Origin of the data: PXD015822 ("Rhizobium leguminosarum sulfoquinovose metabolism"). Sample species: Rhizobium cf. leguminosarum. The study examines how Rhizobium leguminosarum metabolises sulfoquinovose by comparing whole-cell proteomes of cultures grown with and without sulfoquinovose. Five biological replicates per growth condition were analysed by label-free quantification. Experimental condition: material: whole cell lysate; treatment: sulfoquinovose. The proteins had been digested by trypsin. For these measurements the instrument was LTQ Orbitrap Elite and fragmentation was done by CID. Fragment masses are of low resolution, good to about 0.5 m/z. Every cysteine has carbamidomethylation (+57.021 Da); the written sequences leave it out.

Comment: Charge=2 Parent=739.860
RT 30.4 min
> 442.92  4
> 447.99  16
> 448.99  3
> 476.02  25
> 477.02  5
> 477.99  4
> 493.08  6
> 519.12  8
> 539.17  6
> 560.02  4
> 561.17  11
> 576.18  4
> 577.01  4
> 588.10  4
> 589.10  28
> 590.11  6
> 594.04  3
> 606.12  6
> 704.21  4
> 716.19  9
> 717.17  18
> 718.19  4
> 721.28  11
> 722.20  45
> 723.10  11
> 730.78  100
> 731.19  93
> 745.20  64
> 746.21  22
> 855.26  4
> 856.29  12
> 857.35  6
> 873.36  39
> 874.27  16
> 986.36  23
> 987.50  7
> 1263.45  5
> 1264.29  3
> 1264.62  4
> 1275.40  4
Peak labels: y5 519.12, y7 +PE 745.20, y8 +Q 873.36, y9 +I 986.36, y12 +GGY 1263.45, b5 493.08, b6 +I 606.12, b12 1275.40, y8-H2O 855.26, y8-NH3 856.29, b5-NH3 476.02, b6-H2O 588.10, b6-NH3 589.10, b7-H2O 716.19, b7-NH3 717.17, prec-H2O^2 730.78, b5-NH3 isotope 477.02, b6-NH3 isotope 590.11, b7-NH3 isotope 718.19, y7 isotope 746.21, y8-NH3 isotope 857.35, y8 isotope 874.27, y9 isotope 987.50, y12 isotope 1264.29
What it could be:
1. QSGGYIQPESEVGK	probable
PTMs: none
Calculated monoisotopic mass: 1477.7049 Da
Explained intensity: 65%